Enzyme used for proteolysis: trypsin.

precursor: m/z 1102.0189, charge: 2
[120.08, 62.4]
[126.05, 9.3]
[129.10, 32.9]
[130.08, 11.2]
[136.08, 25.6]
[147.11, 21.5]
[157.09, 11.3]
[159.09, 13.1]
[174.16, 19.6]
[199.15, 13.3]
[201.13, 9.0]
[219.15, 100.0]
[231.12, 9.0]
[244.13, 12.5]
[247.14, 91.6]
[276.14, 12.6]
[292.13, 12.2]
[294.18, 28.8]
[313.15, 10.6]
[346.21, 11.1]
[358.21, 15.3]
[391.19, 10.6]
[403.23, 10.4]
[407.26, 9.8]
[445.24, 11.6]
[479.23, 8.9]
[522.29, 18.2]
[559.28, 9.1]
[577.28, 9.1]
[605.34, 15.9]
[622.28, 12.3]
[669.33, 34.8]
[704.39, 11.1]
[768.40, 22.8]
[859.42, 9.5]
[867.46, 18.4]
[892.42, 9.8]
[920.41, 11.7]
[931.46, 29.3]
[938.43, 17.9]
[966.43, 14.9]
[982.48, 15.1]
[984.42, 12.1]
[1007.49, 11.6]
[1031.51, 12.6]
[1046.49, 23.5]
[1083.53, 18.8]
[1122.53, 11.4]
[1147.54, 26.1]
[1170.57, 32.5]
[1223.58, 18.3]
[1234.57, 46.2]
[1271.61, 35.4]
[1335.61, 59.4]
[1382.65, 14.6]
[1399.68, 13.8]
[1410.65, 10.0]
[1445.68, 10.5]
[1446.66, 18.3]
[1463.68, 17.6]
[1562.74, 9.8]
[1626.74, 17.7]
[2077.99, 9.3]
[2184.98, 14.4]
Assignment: FVVGSSYQTSTDYVM(+15.99)DIFK (confidence 0.99)
PTMs: oxidation on M15 | Elemental formula: C100H147N21O33S | Precursor mass error: +1.9 ppm | Explained intensity: 65% | Bond coverage: 16 of 18 | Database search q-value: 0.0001 | Observed mass: 2202.023 Da
Peaks accounted for: 120.08 -> imm F | 136.08 -> imm Y | 147.11 -> y1 | 219.15 -> a2 | 244.13 -> int(VGS) | 247.14 -> b2 | 292.13 -> int(YQ) | 294.18 -> y2 | 346.21 -> b3 | 403.23 -> b4 | 407.26 -> y3 | 522.29 -> y4 | 559.28 -> b6-H2O | 669.33 -> y5 | 768.40 -> y6 | 867.46 -> y7-CH4SO | 920.41 -> y16-H2O++ | 931.46 -> y7 | 1046.49 -> y8 | 1147.54 -> y9 | 1170.57 -> y10-CH4SO | 1234.57 -> y10 | 1271.61 -> y11-CH4SO | 1335.61 -> y11 | 1399.68 -> y12-CH4SO | 1445.68 -> y12-H2O | 1446.66 -> y12-NH3 | 1463.68 -> y12 | 1562.74 -> y13-CH4SO | 1626.74 -> y13